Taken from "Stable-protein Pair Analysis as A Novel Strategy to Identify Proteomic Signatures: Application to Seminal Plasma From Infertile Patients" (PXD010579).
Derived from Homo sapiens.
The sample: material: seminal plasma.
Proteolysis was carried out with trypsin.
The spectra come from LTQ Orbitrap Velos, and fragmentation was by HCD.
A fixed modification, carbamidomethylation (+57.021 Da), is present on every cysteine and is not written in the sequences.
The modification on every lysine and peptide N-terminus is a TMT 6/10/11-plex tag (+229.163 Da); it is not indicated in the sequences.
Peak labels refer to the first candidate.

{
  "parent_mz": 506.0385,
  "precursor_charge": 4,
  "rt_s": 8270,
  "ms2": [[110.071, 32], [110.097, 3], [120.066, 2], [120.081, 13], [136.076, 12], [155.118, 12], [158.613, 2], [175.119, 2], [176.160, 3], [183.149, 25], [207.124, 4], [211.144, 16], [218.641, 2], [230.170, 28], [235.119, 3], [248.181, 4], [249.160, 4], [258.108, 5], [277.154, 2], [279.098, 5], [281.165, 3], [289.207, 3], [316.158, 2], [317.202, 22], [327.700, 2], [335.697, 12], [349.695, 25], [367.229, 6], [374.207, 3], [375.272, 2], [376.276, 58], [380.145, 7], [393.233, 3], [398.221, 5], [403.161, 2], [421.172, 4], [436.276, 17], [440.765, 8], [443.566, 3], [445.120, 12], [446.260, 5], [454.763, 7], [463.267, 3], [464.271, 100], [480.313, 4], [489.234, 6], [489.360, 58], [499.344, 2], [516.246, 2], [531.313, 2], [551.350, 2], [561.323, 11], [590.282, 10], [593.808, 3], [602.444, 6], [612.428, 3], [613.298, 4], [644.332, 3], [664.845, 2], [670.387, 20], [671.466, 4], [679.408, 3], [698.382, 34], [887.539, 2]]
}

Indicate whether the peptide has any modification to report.
Yes, this peptide has oxidation on M9.

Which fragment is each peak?
110.071 imm(H); 120.081 imm(F); 136.076 imm(Y); 183.149 int PL-CO; 207.124 int PH-CO; 211.144 int PL; 230.170 cleaved tag; 235.119 int PH; 249.160 int LY-CO; 277.154 int LY; 289.207 a1; 317.202 b1; 349.695 b4++; 374.207 int PLY; 376.276 y1; 398.221 b5++; 436.276 a2; 446.260 b2-H2O; 454.763 b6++; 464.271 b2; 489.360 y2; 561.323 b3; 602.444 y3; 670.387 a4; 671.466 y4-H2O; 698.382 b4

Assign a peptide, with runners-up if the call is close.
SFPHPLYNM[Oxidation]SLLK
Assignment confidence: firm
Not ruled out: none close